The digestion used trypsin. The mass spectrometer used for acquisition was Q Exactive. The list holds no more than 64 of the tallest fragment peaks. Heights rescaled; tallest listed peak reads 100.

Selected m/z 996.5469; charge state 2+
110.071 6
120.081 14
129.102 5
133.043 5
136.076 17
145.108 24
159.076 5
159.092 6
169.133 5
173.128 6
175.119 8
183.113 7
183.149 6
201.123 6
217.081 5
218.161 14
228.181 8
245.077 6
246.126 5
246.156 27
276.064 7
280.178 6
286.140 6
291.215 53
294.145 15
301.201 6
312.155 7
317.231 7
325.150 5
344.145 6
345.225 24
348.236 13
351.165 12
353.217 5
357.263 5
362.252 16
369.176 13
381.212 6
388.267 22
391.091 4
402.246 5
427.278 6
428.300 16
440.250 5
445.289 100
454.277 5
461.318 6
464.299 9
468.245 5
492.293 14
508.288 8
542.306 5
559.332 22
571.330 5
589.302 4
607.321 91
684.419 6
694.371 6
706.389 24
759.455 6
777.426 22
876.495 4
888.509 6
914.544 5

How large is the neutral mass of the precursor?
Applying (m/z − 1.00728) × 2 yields 1991.079 Da.

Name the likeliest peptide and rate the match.
[iTRAQ4plex]-TVFDVAVDELSLNPGK[iTRAQ4plex]
Conf.: secure, 99%

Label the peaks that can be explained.
- immonium F, 120.08
- cleaved tag, 145.11
- internal LS-CO, 173.13
- internal LS-H2O, 183.11
- internal LS, 201.12
- internal DE-CO, 217.08
- a1, 218.16
- internal DE, 245.08
- b1, 246.16
- internal DVA, 286.14
- y1, 291.22
- a2, 317.23
- internal VDE, 344.15
- b2, 345.23
- y2, 348.24
- y3-H2O, 427.28
- y3, 445.29
- a3, 464.30
- b3, 492.29
- y4-NH3, 542.31
- y4, 559.33
- b4, 607.32
- b5, 706.39
- y6, 759.46
- b6, 777.43
- b7, 876.50

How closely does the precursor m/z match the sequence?
Expected m/z 996.5482; deviation -1.3 ppm.

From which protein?
Hexokinase-2 (Hk2, O08528), residues 723 to 738.

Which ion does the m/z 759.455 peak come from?
Peak m/z 759.455 -> y6: the last 6 residues (SLNPGK), charge 1+.

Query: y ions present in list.
y1, y2, y3, y4 and y6.